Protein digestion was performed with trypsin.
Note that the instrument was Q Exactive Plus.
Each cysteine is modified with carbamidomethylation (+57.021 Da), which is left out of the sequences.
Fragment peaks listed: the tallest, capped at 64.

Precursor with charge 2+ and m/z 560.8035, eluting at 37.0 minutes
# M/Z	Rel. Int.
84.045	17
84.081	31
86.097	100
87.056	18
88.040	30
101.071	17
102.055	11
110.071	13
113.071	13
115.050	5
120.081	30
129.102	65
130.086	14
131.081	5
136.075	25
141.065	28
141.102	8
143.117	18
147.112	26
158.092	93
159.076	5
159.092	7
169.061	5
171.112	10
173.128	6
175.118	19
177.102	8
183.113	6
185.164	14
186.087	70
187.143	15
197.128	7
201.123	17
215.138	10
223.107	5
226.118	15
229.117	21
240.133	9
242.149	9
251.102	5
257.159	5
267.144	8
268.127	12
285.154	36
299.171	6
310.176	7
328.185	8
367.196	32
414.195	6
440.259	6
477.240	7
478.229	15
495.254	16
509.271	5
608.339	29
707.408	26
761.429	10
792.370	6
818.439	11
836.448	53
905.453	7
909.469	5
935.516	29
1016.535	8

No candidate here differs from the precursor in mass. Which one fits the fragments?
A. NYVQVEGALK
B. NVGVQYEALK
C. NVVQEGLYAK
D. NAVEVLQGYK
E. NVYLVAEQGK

Which one? D, NAVEVLQGYK. Matches among the b and y ions: 1 for A, 1 for B, 1 for C, 11 for D and 1 for E.

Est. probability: 0.99
Matched peaks:
| m/z | ion |
|---|---|
| 86.097 | L/I immonium |
| 158.092 | a2+ |
| 186.087 | b2+ |
| 129.102 | y1-H2O+ |
| 836.448 | y7+ |
| 285.154 | b3+ |
| 367.196 | y3+ |
| 84.081 | K-NH3 immonium |
| 608.339 | y5+ |
| 935.516 | y8+ |
| 147.112 | y1+ |
| 707.408 | y6+ |
| 136.075 | Y immonium |
| 229.117 | int(VE) |
| 143.117 | int(AV-CO) |
| 87.056 | a1+ |
| 84.045 | E-H2O immonium |
| 201.123 | int(VE-CO) |
| 101.071 | Q immonium |
| 495.254 | y4+ |
| 478.229 | y4-NH3+ |
| 130.086 | y1-NH3+ |
| 268.127 | b3-NH3+ |
| 102.055 | E immonium |
| 818.439 | y7-H2O+ |
| 171.112 | int(AV) |
| 242.149 | int(LQ) |
| 328.185 | int(VEV) |
| 267.144 | b3-H2O+ |
| 310.176 | y2+ |
| 299.171 | int(LQG) |
| 414.195 | b4+ |
| 257.159 | a3+ |
| 169.061 | b2-NH3+ |